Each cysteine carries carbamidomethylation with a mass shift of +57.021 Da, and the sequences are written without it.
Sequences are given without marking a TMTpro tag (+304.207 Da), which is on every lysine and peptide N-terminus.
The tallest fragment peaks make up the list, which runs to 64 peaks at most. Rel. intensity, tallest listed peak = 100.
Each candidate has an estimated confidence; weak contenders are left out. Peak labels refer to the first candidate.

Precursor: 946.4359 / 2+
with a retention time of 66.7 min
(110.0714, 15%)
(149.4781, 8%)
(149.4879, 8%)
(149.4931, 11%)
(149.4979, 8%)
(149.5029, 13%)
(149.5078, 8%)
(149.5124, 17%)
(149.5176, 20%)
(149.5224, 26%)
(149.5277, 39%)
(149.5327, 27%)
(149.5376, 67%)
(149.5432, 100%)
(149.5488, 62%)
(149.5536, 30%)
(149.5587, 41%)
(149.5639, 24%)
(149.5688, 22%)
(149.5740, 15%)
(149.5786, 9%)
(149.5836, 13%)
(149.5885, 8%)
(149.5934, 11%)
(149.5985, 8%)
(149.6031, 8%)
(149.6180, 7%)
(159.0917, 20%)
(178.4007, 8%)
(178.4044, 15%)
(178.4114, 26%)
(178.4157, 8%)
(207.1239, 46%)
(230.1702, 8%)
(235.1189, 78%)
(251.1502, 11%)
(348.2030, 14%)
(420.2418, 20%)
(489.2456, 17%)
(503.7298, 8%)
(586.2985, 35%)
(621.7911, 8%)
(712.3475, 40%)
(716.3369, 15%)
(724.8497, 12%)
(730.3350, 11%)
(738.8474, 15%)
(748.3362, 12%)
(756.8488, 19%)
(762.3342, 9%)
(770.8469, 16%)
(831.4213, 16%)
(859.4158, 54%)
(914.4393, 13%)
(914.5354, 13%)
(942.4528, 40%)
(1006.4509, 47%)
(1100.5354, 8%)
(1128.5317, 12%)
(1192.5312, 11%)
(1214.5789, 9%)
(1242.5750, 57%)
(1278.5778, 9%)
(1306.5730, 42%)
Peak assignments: y4 at 489.2456; y5 at 586.2985; b1 at 420.2418; b3 at 712.3475; b4 at 859.4158; b5 at 1006.4509; b6 at 1192.5312; b7 at 1306.5730; b9^2 at 770.8469; b5-CH4SO at 942.4528; b6-CH4SO at 1128.5317; b7-CH4SO at 1242.5750; b9-NH3^2 at 762.3342; a4 at 831.4213; a7 at 1278.5778; precursor-CH4SO^2 at 914.4393; int PHL at 348.2030; H immonium at 110.0714; W immonium at 159.0917
Possible identities:
1) DYEFM(ox)WNPHLGY, 0.99
Chemical formula: C83[13C]7H119N17[15N]2O24S; Bonds covered: 8 of 11; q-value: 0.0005

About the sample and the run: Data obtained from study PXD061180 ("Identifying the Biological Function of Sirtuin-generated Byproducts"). Taxonomy: Homo sapiens. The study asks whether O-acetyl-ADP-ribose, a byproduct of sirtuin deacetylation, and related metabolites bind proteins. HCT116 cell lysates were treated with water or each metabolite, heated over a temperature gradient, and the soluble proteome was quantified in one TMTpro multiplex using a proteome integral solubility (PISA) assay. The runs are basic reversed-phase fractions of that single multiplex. Experimental condition: strain: HCT116; material: cell lysate; extract: soluble fraction after 48-58 °C heat gradient; multiplexed treatments: water control, O-acetyl-ADP-ribose, ADP-ribose, nicotinamide, NAD, AMP (1 mM each). Digest: trypsin. Fragmentation was carried out by HCD, with Orbitrap Fusion Lumos as the instrument.